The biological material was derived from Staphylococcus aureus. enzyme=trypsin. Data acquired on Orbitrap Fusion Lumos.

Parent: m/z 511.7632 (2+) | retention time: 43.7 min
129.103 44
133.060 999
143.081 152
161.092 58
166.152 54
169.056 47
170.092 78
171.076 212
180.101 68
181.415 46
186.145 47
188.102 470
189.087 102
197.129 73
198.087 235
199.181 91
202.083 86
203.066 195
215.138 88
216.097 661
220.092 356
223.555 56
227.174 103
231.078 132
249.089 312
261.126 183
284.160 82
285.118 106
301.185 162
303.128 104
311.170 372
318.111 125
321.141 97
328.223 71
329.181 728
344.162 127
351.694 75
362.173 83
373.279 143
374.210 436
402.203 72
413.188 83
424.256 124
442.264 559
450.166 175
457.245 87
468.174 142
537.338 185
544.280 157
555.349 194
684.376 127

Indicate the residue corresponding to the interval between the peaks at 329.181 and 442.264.
The match is leucine or isoleucine (L/I): gap 113.083, residue mass 113.084.

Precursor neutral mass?
Evaluating 2 × (m/z − 1.00728) gives 1021.512 Da.

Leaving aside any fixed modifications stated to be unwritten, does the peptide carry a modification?
Yes, oxidation on M6.

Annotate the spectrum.
y1: 133.060
internal TS-CO: 161.092
internal TS-H2O: 171.076
a2: 188.102
internal TS: 189.087
internal TI-H2O: 197.129
b2-H2O: 198.087
internal II-CO: 199.181
y2-H2O: 202.083
y2-NH3: 203.066
internal TI: 215.138
b2: 216.097
y2: 220.092
internal II: 227.174
internal M[+15.9949]T-H2O: 231.078
internal M[+15.9949]T: 249.089
internal IM[+15.9949]: 261.126
a3: 301.185
y3-H2O: 303.128
b3-H2O: 311.170
y3: 321.141
internal TII: 328.223
b3: 329.181
internal IM[+15.9949]T-H2O: 344.162
internal IM[+15.9949]T: 362.173
internal IIM[+15.9949]: 374.210
b4-H2O: 424.256
b4: 442.264
y4-H2O: 450.166
y4: 468.174
b5-H2O: 537.338
b5: 555.349
b6-H2O: 684.376

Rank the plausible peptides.
NTIIIM[+15.9949]TSN
Match probability: 0.99
Close rivals: nothing close